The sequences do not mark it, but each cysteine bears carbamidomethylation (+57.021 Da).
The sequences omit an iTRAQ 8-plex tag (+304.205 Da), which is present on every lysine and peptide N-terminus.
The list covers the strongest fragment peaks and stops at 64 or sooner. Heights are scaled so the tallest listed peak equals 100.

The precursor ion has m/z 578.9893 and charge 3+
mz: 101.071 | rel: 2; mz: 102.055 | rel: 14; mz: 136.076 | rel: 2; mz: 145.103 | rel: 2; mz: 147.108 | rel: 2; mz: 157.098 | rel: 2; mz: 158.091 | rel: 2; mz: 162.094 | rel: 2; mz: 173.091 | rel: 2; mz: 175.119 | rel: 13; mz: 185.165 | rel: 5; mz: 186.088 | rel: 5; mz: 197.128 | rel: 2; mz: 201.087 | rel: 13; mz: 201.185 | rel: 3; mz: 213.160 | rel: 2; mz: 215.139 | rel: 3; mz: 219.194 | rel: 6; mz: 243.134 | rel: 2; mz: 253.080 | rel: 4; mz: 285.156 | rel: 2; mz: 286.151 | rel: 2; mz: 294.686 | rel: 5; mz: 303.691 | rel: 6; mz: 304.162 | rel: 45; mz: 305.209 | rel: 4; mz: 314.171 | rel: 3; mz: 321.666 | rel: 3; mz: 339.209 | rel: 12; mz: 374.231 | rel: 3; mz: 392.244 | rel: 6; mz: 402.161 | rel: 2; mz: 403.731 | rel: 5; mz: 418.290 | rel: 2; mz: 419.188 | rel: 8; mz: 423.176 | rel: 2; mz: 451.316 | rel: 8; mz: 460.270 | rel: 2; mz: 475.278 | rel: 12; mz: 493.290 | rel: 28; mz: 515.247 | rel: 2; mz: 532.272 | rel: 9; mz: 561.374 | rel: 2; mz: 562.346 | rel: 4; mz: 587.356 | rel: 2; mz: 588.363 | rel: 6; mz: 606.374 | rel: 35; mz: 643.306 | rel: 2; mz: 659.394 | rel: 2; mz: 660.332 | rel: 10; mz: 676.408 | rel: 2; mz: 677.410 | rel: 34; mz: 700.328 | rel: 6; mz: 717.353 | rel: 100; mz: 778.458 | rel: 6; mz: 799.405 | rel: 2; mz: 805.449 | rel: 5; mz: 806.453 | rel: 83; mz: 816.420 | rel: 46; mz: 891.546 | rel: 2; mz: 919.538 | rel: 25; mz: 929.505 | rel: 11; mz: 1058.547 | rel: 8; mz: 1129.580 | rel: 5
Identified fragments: 175.119 (y1+), 304.162 (y2+), 419.188 (y3+), 532.272 (y4+), 660.332 (y5+), 717.353 (y6+), 816.420 (y7+), 929.505 (y8+), 1058.547 (y9+), 1129.580 (y10+), 392.244 (b1+), 493.290 (b2+), 606.374 (b3+), 677.410 (b4+), 806.453 (b5+), 919.538 (b6+), 158.091 (y1-NH3+), 286.151 (y2-H2O+), 402.161 (y3-NH3+), 515.247 (y4-NH3+), 643.306 (y5-NH3+), 321.666 (y5-H2O++), 700.328 (y6-NH3+), 475.278 (b2-H2O+), 588.363 (b3-H2O+), 778.458 (a5+), 891.546 (a6+), 157.098 (internal VG), 173.091 (internal AQ(+0.98)-CO), 185.165 (internal LV-CO), 186.088 (internal GQ), 197.128 (internal TI-H2O), 201.087 (internal AQ(+0.98)), 213.160 (internal LV), 215.139 (internal TI), 243.134 (internal Q(+0.98)L), 285.156 (internal VGQ), 314.171 (internal IAQ(+0.98)), 101.071 (Q immonium), 102.055 (E immonium)
Peptide call: STIAQ(+0.98)LVGQLDER (0.99)
PTMs: deamidation on Q5
Chemical formula: C67[13C]7H127N20[15N]O26
Mass error: -0.3 ppm
Explained intensity: 87%
Bonds covered: 12 of 12
Precursor neutral mass: 1733.946 Da

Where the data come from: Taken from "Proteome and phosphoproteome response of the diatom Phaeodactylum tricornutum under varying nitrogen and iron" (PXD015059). In terms of species, the sample is from Phaeodactylum tricornutum. Digested with trypsin. MS/MS acquired on LTQ Orbitrap Velos.